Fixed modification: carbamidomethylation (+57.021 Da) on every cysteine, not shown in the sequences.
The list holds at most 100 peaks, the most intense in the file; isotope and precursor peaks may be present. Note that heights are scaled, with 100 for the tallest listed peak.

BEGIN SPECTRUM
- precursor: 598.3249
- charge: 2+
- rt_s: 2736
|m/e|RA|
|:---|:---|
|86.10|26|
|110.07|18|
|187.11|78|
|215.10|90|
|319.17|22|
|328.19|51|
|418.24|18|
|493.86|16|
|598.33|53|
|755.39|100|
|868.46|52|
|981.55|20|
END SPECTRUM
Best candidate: DVLLAEHVGSR
Match probability: 0.99
Modifications: none
Formula: C51H86N16O17
Monoisotopic mass: 1194.6357 Da
Bond coverage: 5 of 10
Measured neutral mass: 1194.635 Da
Stretches of unproven order: D1-V2, A5-H7, G9-R11
Ion assignments: 86.10 [immonium L/I] | 110.07 [immonium H] | 187.11 [a2] | 215.10 [b2] | 319.17 [y3] | 328.19 [b3] | 418.24 [y4] | 755.39 [y7] | 868.46 [y8] | 981.55 [y9]

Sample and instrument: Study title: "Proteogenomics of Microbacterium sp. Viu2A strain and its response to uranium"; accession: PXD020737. The biological material was derived from Microbacterium sp. The proteins were cleaved with trypsin. Spectra were acquired on Q Exactive HF.